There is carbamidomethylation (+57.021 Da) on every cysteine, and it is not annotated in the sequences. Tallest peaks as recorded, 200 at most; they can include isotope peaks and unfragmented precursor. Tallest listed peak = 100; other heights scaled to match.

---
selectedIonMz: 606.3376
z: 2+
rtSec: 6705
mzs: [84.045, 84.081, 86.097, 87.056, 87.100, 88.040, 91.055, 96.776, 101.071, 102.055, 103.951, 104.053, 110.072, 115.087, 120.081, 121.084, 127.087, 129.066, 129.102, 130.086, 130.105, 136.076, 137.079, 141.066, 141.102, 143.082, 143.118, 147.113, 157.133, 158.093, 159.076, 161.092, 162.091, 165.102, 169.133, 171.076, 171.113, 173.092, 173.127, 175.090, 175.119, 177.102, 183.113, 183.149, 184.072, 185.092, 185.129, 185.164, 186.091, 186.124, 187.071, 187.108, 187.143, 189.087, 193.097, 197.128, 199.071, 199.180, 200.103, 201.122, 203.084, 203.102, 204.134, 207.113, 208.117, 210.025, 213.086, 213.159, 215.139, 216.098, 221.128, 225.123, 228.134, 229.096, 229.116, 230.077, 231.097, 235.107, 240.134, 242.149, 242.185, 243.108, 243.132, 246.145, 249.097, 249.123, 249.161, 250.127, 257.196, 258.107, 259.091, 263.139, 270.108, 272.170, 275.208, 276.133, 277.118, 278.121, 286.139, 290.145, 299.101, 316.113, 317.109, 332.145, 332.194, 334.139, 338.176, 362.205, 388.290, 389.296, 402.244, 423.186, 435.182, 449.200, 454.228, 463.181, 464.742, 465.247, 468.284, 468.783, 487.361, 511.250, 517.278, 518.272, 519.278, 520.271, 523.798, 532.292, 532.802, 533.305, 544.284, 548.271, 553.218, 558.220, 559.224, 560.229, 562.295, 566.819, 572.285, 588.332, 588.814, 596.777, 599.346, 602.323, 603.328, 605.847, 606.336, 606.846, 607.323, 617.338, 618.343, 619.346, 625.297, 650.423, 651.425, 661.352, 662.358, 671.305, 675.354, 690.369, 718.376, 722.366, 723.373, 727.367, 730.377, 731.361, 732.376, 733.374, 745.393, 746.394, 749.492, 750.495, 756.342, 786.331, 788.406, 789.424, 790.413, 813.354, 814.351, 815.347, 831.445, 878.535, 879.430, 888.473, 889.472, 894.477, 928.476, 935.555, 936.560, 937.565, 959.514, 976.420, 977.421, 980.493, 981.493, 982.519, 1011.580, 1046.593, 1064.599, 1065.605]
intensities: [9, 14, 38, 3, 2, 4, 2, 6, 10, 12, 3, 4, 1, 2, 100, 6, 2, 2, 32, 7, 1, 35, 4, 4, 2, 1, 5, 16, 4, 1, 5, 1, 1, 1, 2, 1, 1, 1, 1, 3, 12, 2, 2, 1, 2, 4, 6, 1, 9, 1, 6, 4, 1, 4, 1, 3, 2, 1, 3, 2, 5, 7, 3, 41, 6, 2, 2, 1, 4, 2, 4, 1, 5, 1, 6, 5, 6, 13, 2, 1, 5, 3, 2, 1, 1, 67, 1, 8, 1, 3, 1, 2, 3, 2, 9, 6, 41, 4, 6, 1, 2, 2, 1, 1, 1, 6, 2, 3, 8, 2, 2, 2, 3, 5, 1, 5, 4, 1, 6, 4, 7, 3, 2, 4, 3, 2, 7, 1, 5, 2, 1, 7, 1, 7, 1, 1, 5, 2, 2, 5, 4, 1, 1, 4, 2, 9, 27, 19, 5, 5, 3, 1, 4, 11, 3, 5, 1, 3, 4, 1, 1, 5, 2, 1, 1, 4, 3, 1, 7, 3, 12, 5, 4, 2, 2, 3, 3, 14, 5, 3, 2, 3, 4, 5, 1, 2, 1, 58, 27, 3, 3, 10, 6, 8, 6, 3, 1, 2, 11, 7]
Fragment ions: 147.113 -> y1 +K | 275.208 -> y2 +K | 388.290 -> y3 +L | 487.361 -> y4 +V | 650.423 -> y5 +Y | 749.492 -> y6 +V | 878.535 -> y7 +E | 935.555 -> y8 +G | 468.284 -> y8 2+ | 1064.599 -> y9 +E | 532.802 -> y9 2+ | 277.118 -> b2 +FE | 334.139 -> b3 +G | 463.181 -> b4 +E | 129.102 -> y1-H2O | 130.086 -> y1-NH3 | 257.196 -> y2-H2O | 1046.593 -> y9-H2O | 523.798 -> y9-H2O 2+ | 249.123 -> a2 | 606.336 -> prec 2+ | 159.076 -> int. EG-CO | 185.164 -> int. VL-CO | 187.071 -> int. EG | 201.122 -> int. EV-CO | 213.159 -> int. VL | 229.116 -> int. EV | 242.185 -> int. LK | 263.139 -> int. VY | 286.139 -> int. GEV | 316.113 -> int. EGE | 362.205 -> int. VYV | 449.200 -> int. GEVY | 84.045 -> imm E-H2O | 84.081 -> imm K-NH3 | 86.097 -> imm L/I | 102.055 -> imm E | 120.081 -> imm F | 136.076 -> imm Y | 87.100 -> imm L/I 13C | 121.084 -> imm F 13C | 130.105 -> y1-H2O 13C | 137.079 -> imm Y 13C | 250.127 -> a2 13C | 278.121 -> b2 13C | 389.296 -> y3 13C | 468.783 -> y8 2+ 13C | 533.305 -> y9 2+ 13C | 651.425 -> y5 13C | 750.495 -> y6 13C | 936.560 -> y8 13C | 937.565 -> y8 13C2 | 1065.605 -> y9 13C
Best candidate: FEGEVYVLKK (0.99)
Elemental formula: C58H90N12O16; Explained intensity: 56%; Cleavages seen: 9 of 9; Stretches of unproven order: none

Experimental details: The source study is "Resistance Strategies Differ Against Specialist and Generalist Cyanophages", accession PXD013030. Sample details: organism: Synechococcus; treatment: cyanophage infection. Protease used: trypsin. Spectra were acquired by HCD fragmentation; the instrument was Q Exactive.